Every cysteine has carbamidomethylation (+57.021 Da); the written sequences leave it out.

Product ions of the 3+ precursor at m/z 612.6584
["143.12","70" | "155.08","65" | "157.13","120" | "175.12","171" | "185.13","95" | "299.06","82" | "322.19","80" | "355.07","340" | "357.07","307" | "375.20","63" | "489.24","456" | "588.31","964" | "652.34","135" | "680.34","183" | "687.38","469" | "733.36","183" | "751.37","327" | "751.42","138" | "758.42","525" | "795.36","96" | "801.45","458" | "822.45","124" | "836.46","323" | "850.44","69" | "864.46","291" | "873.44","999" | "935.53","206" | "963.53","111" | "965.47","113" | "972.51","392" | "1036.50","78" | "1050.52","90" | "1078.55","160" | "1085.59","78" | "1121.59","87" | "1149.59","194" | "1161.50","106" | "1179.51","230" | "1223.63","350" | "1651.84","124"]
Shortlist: {"LAHDDKAIVDAVVNAER": "99%"}
Mods: none | Calculated mass: 1834.9537 Da | Share of listed intensity explained: 71% | Backbone bonds with an ion: 12 of 16 | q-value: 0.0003 | Species: Candidatus Nitrosocaldus | Precursor neutral mass: 1834.953 Da
Labelled peaks:
a2+ 157.13
y1+ 175.12
b2+ 185.13
b3+ 322.19
y3+ 375.20
y4+ 489.24
y5+ 588.31
a6+ 652.34
b6+ 680.34
y6+ 687.38
b7-H2O+ 733.36
b7+ 751.37
y7+ 758.42
a8+ 836.46
b8+ 864.46
y8+ 873.44
a9+ 935.53
b9+ 963.53
y9+ 972.51
b10+ 1078.55
y10+ 1085.59
a11+ 1121.59
b11+ 1149.59
y15+ 1651.84

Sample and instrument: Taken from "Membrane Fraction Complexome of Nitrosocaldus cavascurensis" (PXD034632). The origin of the sample is Candidatus Nitrosocaldus cavascurensis. Sample conditions: material: cell membrane fraction; medium: freshwater medium with 1 mM ammonium chloride and 1 mM pyruvate; setting: bioreactor batch culture at 68 °C, pH 7.0; extract: n-dodecyl-beta-D-maltoside solubilized membrane proteins, blue-native PAGE gel bands. enzyme=trypsin. The instrument in this experiment was Q Exactive HF. Fragments with a clear isotope pattern were recalculated as singly charged ions.